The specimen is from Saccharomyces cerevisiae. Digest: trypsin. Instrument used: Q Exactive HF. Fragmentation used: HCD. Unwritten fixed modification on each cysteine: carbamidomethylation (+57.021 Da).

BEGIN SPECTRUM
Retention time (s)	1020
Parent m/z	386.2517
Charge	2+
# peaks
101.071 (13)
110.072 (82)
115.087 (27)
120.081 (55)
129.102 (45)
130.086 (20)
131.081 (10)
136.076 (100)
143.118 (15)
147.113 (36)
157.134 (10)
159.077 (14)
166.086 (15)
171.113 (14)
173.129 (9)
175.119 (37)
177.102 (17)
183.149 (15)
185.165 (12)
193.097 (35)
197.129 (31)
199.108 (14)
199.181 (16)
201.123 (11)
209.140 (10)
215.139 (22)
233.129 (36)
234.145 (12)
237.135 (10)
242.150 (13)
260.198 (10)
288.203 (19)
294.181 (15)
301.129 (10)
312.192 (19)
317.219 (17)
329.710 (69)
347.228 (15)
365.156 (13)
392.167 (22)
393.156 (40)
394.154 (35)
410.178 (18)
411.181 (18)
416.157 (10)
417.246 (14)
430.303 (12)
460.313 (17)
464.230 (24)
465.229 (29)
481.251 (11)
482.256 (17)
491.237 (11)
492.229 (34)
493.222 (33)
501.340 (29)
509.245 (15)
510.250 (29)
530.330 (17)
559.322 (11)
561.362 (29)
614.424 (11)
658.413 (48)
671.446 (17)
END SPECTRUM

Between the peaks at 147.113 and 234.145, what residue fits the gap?
Observed difference: 87.032. Matching residue: serine (S). Residue mass: 87.032.

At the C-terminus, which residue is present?
Lysine, written K.

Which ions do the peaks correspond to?
129.102: y1-H2O
130.086: y1-NH3
147.113: y1
183.149: a2
234.145: y2
294.181: b3-H2O
312.192: b3
329.710: y6^2+
347.228: y3
460.313: y4
561.362: y5
658.413: y6

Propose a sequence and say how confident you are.
IPTLLSK
Probability: 0.99